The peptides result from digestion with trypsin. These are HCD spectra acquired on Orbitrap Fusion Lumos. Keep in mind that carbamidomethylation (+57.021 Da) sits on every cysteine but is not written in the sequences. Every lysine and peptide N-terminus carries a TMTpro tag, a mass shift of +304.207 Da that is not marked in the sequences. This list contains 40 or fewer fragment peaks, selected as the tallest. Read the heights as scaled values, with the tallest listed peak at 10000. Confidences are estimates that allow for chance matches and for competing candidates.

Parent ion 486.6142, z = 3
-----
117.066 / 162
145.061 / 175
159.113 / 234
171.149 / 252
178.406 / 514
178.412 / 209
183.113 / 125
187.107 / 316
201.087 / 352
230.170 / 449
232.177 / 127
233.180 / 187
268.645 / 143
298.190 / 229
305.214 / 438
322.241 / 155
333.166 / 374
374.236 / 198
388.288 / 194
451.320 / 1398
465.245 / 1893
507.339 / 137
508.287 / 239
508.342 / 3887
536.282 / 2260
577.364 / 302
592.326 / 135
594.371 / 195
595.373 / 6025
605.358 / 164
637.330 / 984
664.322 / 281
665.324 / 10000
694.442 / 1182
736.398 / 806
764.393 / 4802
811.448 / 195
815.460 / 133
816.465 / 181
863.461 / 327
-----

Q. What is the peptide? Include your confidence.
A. CAEVVSGK
Chance of being right: 99%
Runners-up: none

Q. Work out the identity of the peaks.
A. 117.066 is internal SG-CO, 145.061 is internal SG, 159.113 is internal VS-CO, 187.107 is internal VS, 201.087 is internal AE, 298.190 is y3++, 305.214 is whole tag, 451.320 is y1+, 465.245 is b1+, 508.287 is a2+, 508.342 is y2+, 536.282 is b2+, 577.364 is y3-H2O+, 595.373 is y3+, 637.330 is a3+, 665.324 is b3+, 694.442 is y4+, 736.398 is a4+, 764.393 is b4+, 863.461 is b5+

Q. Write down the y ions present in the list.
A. y1, y2, y3 and y4.

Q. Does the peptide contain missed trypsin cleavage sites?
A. Zero missed sites.

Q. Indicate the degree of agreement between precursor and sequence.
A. The expected m/z is 486.6141, making the error +0.2 ppm.

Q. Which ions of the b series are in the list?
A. b1, b2, b3, b4 and b5.